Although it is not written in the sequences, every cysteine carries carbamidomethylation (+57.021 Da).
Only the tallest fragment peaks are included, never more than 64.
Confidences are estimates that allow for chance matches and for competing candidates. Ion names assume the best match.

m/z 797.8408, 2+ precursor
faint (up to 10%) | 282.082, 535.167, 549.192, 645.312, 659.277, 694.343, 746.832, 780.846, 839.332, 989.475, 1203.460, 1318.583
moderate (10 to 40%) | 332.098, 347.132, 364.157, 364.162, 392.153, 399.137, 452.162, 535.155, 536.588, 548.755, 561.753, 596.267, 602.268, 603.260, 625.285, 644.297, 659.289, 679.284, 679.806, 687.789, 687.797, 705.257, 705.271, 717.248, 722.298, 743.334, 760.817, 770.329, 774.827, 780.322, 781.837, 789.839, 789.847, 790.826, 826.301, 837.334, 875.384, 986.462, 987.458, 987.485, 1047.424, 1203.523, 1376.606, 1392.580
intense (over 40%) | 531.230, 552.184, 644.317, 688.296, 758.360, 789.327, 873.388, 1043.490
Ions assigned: 531.230 [y(3)]; 644.317 [y(4)]; 758.360 [y(5)]; 873.388 [y(6)]; 986.462 [y(7)]; 1043.490 [y(8)]; 1203.523 [y(9)]; 602.268 [y(9)²⁺]; 659.289 [y(10)²⁺]; 687.797 [y(11)²⁺]; 392.153 [b(4)]; 552.184 [b(5)]; 722.298 [b(7)]; 837.334 [b(8)]; 679.284 [y(11)-NH3²⁺]; 760.817 [y(12)-NH3²⁺]; 535.155 [b(5)-NH3]; 705.271 [b(7)-NH3]; 1047.424 [b(10)-NH3]; 364.162 [a(4)]; 789.327 [p-NH3²⁺]; 987.458 [y(7) isotope]
Leading candidate: GYGNCGLDNLY(ph)LR
Posterior probability: 0.99
Lower-ranked matches: -
Modifications: phosphorylation on Y11
Monoisotopic mass: 1593.6647 Da
Mass error: +1.5 ppm
Cleavages seen: 9 of 12
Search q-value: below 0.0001
Protein: Zinc finger protein 195 (ZNF195, O14628)
Measured neutral mass: 1593.667 Da
Order taken from the database: G1-Y2, Y11-R13

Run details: The sample analysed here came from Homo sapiens. Conditions of this sample: strain: HEK293T; material: cell lysate; extract: TiO2 phosphopeptide enrichment. Proteolysis was carried out with trypsin.